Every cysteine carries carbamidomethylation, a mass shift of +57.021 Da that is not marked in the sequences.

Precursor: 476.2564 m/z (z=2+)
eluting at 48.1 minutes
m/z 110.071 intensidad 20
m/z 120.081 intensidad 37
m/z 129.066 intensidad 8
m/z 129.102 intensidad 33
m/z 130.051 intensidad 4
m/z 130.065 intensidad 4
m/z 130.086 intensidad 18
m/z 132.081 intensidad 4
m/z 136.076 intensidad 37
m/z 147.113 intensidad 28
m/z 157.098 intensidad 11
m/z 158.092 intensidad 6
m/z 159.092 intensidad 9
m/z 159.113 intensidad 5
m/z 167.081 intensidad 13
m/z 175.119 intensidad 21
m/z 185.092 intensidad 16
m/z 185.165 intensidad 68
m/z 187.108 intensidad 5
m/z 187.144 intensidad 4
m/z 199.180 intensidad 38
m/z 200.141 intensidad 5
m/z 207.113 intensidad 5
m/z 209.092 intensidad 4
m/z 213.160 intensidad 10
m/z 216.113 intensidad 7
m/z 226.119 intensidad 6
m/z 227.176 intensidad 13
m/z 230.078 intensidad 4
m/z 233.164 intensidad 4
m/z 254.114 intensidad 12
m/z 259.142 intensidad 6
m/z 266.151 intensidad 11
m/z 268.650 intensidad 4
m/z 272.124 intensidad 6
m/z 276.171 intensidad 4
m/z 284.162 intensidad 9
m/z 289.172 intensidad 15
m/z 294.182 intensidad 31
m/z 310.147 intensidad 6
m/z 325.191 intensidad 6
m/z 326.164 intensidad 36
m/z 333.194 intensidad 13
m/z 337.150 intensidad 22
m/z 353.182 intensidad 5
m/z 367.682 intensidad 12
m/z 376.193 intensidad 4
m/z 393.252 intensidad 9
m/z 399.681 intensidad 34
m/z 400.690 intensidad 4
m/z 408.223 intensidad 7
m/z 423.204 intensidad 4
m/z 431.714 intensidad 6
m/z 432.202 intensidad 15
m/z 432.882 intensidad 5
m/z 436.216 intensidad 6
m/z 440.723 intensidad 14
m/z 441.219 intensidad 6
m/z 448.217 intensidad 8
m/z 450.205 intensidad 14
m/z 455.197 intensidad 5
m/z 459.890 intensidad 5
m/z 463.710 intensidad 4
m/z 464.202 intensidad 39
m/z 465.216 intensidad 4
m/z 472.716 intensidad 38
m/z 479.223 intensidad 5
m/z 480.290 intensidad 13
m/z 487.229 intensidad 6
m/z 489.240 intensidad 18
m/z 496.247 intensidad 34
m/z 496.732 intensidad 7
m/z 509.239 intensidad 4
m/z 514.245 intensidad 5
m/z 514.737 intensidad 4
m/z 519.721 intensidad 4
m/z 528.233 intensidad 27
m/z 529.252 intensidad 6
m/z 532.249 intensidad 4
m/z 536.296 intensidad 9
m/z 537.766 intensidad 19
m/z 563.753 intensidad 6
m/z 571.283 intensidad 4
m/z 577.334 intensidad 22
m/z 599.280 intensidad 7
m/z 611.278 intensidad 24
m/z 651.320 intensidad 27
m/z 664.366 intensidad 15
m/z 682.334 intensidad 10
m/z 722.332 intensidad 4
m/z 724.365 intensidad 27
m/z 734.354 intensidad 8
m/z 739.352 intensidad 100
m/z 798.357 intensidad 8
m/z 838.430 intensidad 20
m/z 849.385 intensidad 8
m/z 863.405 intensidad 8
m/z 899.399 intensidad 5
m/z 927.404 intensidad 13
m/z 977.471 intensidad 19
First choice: LVGWGYTR - 99%
Modifications: none
Elemental formula: C45H66N12O11
Intensity explained: 24%
Backbone bonds with an ion: 6 of 7
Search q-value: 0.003
Species: Homo sapiens
Measured neutral mass: 950.498 Da
Termini: one end was not made by the enzyme
Residues whose order the peaks leave open: G5-Y6
Peak identities:
| m/z | ion |
|---|---|
| 136.08 | immonium Y |
| 158.09 | y1-17 |
| 159.09 | immonium W |
| 175.12 | y1 |
| 185.17 | a2 |
| 213.16 | b2 |
| 259.14 | y2-17 |
| 276.17 | y2 |
| 479.22 | y4-17 |
| 496.25 | y4 |
| 682.33 | y5 |
| 722.33 | y6-17 |
| 739.35 | y6 |
| 838.43 | y7 |

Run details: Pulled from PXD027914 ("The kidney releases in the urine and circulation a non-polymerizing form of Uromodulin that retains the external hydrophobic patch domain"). organism=Homo sapiens. Digestion of the proteins employed trypsin. Frag. method: HCD.